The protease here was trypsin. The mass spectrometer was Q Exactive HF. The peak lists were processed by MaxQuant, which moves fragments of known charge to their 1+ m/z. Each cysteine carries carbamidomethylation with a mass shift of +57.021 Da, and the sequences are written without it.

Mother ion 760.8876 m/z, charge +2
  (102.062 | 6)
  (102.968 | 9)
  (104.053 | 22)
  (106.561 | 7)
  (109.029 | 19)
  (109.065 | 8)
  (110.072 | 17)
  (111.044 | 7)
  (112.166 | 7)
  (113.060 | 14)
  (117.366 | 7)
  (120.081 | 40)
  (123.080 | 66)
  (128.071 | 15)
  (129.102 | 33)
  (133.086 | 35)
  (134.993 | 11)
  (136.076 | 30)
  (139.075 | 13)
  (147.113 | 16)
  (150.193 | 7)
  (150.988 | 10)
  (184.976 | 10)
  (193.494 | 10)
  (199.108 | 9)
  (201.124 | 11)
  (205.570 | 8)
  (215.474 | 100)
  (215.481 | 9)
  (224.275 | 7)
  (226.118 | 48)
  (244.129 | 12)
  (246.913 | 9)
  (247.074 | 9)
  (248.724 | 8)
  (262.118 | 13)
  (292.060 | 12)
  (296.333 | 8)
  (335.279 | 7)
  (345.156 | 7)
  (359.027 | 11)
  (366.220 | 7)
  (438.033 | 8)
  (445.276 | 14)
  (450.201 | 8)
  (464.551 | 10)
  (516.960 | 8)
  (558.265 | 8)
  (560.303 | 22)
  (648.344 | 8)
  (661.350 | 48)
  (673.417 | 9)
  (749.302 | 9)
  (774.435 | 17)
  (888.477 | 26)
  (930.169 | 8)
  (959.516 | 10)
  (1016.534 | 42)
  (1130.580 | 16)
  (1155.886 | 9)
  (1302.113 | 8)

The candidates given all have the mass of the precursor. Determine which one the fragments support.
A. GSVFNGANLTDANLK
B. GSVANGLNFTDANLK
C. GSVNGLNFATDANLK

It is A, GSVFNGANLTDANLK.

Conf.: 99%
Fragment matches: 120.081: imm. F, 129.102: y1-H2O, 147.113: y1, 226.118: b3-H2O, 244.129: b3, 445.276: y4, 560.303: y5, 661.350: y6, 774.435: y7, 888.477: y8, 959.516: y9, 1016.534: y10, 1130.580: y11